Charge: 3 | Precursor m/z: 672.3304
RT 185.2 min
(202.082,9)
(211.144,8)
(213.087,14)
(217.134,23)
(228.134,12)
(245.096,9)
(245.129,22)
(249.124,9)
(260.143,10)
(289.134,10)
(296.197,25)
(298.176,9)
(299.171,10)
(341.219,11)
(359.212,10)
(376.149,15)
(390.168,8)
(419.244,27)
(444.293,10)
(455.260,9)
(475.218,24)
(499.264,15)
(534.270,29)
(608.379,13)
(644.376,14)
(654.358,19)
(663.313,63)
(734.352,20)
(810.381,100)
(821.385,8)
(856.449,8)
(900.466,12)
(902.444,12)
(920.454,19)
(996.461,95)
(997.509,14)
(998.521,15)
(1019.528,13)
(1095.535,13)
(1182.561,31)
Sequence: MKVPDYVSVWFEDMIR
Probability: 99%
Formula: C93H139N21O25S2 | Monoisotopic mass: 2013.9692 Da | Intensity explained: 62% | Cleavages seen: 10 of 15 | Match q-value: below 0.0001 | Protein's organism: Chlorobaculum tepidum | Order taken from the database: M1-K2, P4-Y6, M14-R16
Fragment assignments:
419.24 y3
534.27 y4
663.31 y5
810.38 y6
996.46 y7
1095.54 y8
1182.56 y9
260.14 b2
359.21 b3
734.35 b6
920.45 b8
1019.53 b9
902.44 b8-H2O
213.09 internal-PD
376.15 internal-PDY
475.22 internal-VPDY

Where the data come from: Sampled organism(s): Chlorobaculum tepidum TLS. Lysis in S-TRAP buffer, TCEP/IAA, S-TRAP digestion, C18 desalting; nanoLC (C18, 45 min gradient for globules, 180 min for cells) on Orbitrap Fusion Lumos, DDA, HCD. Conditions of this sample: material: whole cell lysate; time: 20 hours post incubation. The digesting enzyme was trypsin. The data were collected using HCD fragmentation.